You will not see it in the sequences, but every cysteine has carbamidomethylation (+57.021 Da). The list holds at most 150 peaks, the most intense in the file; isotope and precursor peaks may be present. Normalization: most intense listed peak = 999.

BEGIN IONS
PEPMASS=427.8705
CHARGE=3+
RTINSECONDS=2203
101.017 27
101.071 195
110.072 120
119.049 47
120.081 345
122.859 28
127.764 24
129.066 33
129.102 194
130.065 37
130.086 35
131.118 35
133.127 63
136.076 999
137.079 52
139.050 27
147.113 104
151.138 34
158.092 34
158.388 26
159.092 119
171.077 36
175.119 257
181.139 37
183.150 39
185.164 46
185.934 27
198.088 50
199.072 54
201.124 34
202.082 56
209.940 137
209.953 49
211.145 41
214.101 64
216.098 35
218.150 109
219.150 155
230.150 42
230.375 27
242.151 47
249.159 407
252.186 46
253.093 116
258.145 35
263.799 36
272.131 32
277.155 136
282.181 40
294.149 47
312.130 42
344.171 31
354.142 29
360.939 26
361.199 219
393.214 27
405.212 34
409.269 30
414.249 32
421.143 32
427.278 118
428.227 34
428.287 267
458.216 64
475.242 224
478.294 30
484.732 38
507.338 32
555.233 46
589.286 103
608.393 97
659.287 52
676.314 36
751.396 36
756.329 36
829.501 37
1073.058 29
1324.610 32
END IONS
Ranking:
1) YLQSNSNNWR - 0.99
Mods: none
Bond coverage: 7 of 9
Protein: E3 ubiquitin-protein ligase HUWE1 (HUWE1, Q7Z6Z7)
Location: 1609-1618
Organism: Homo sapiens
Precursor neutral mass: 1280.590 Da
Stretches of unproven order: Y1-L2, S4-N5
Labelled peaks: 101.07 [immonium Q] | 136.08 [immonium Y] | 137.08 [immonium Y 13C] | 158.09 [y1-NH3] | 159.09 [immonium W] | 175.12 [y1] | 198.09 [int(QS-H2O)] | 202.08 [int(SN)] | 216.10 [int(QS)] | 242.15 [int(LQ)] | 249.16 [a2] | 277.16 [b2] | 344.17 [y2-NH3] | 361.20 [y2] | 405.21 [b3] | 458.22 [y3-NH3] | 475.24 [y3] | 589.29 [y4] | 659.29 [y5-NH3] | 676.31 [y5]

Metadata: The sample under study is from Homo sapiens. Sample details: material: T lymphocyte nuclei; extract: TiO2 phosphopeptide enrichment; silac mix: resting vs IL-2 stimulated 5 min. Proteins were digested with trypsin. Peptides were fragmented with HCD.